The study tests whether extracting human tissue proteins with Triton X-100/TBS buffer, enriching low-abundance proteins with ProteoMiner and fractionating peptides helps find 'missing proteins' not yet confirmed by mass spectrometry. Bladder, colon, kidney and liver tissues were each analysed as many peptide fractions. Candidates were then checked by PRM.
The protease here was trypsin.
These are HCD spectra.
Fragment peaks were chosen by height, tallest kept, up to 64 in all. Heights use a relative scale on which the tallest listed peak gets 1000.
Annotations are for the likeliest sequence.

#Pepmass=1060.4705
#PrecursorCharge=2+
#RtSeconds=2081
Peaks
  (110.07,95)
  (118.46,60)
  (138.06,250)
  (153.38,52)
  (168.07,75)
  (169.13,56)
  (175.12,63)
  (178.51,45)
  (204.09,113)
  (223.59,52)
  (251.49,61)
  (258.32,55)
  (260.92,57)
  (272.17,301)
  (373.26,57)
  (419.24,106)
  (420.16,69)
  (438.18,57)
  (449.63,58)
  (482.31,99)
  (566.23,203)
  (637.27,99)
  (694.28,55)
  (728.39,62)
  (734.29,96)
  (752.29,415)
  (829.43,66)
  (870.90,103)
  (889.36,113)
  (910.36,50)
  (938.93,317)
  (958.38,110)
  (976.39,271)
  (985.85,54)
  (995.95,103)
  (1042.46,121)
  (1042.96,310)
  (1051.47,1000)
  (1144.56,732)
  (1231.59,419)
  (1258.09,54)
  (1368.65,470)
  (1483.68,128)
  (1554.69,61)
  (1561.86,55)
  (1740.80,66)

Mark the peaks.
m/z 175.12: y1
m/z 272.17: y2
m/z 419.24: y3
m/z 728.39: y6
m/z 829.43: y7
m/z 1144.56: y10
m/z 1231.59: y11
m/z 1368.65: y12
m/z 1483.68: y13
m/z 938.93: y17²⁺
m/z 995.95: y18²⁺
m/z 438.18: b4
m/z 566.23: b5
m/z 637.27: b6
m/z 752.29: b7
m/z 889.36: b8
m/z 976.39: b9
m/z 420.16: b4-H2O
m/z 734.29: b7-H2O
m/z 958.38: b9-H2O
m/z 1051.47: p-H2O²⁺
m/z 110.07: imm H

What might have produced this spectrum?
ENHGQADHSPSMTATHFPR
ID confidence: firm, 99%
Not ruled out: none

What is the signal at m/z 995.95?
Peak m/z 995.95 -> y18²⁺: the last 18 residues (NHGQADHSPSMTATHFPR), charge 2+.

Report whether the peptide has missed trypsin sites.
Zero missed sites.